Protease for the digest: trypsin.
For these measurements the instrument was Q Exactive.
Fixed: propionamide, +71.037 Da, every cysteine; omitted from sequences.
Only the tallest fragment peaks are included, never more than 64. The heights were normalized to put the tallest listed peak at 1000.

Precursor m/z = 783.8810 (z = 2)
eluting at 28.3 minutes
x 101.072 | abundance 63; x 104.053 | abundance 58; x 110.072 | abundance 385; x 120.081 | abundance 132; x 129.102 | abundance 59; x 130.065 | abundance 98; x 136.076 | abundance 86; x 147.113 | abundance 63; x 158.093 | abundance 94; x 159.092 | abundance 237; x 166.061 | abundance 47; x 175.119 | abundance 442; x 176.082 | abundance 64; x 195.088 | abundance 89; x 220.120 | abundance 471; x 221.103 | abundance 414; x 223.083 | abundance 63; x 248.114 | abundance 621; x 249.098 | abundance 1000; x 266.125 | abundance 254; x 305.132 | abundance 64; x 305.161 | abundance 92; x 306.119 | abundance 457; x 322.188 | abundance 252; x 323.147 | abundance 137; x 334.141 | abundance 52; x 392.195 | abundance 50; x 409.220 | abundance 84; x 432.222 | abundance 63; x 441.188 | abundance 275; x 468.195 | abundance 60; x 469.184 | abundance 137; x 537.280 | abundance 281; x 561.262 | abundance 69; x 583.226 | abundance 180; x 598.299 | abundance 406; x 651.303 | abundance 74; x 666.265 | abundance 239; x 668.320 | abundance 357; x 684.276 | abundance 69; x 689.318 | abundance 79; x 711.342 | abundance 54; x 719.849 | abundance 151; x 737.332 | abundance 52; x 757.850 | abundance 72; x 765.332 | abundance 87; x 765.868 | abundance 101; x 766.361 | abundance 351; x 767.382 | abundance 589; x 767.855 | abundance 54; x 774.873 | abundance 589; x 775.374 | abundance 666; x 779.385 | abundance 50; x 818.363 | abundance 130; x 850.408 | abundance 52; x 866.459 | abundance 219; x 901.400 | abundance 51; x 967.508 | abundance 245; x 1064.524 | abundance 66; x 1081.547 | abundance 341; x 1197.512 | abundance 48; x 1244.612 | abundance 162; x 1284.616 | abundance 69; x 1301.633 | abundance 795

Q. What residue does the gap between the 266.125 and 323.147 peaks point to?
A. The interval measures 57.022 and matches glycine (G), residue mass 57.021.

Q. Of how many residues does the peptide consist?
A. Number of residues: 14.

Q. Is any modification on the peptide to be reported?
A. Negative.

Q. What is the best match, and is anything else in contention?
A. QHGYNTVVMGASFR
Match probability: 99%
Competing matches: n/a

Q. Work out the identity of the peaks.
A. 175.119 y1, 322.188 y2, 409.220 y3, 537.280 y5, 668.320 y6, 767.382 y7, 866.459 y8, 967.508 y9, 1081.547 y10, 1244.612 y11, 1301.633 y12, 719.849 y13^2, 266.125 b2, 323.147 b3, 158.093 y1-NH3, 305.161 y2-NH3, 392.195 y3-NH3, 1064.524 y10-NH3, 1284.616 y12-NH3, 711.342 y13-NH3^2, 248.114 b2-H2O, 249.098 b2-NH3, 305.132 b3-H2O, 306.119 b3-NH3, 468.195 b4-H2O, 469.184 b4-NH3, 583.226 b5-NH3, 684.276 b6-NH3, 101.072 a1, 774.873 parent-H2O^2, 195.088 internal-HG, 104.053 immonium M, 110.072 immonium H, 120.081 immonium F, 136.076 immonium Y, 775.374 parent-H2O^2 M+1

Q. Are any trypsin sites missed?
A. Count: 0.

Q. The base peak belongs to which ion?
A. At m/z 249.098 the ion is b2-NH3, which denotes the first 2 residues (QH), charge 1+ after loss of ammonia.